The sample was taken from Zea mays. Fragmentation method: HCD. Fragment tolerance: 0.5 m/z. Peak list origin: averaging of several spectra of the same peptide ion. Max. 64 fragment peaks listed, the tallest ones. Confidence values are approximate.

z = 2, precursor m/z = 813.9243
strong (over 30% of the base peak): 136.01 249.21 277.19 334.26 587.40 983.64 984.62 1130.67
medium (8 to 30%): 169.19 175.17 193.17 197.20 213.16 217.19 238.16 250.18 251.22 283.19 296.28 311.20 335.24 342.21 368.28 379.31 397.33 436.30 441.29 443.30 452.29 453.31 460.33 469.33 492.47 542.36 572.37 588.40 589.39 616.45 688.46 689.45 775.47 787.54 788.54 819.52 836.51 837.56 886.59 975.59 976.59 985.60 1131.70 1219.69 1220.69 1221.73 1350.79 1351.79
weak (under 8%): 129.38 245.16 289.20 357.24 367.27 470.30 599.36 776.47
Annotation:
m/z 587.40: y5
m/z 688.46: y6 +T
m/z 787.54: y7 +V
m/z 886.59: y8 +V
m/z 983.64: y9 +P
m/z 492.47: y9++
m/z 1130.67: y10 +F
m/z 1350.79: y12 +GY
m/z 277.19: b2 +YL
m/z 334.26: b3 +G
m/z 129.38: y1-H2O
m/z 357.24: y3-H2O
m/z 249.21: a2
m/z 469.33: a4
m/z 616.45: a5
m/z 588.40: y5 isotope
m/z 689.45: y6 isotope
m/z 788.54: y7 isotope
m/z 984.62: y9 isotope
m/z 1131.70: y10 isotope
m/z 1351.79: y12 isotope
Peptide call: YLGYFPVVTPDEVK
Reliability: 0.99
Residues the ladder does not order: Y1-L2, P10-K14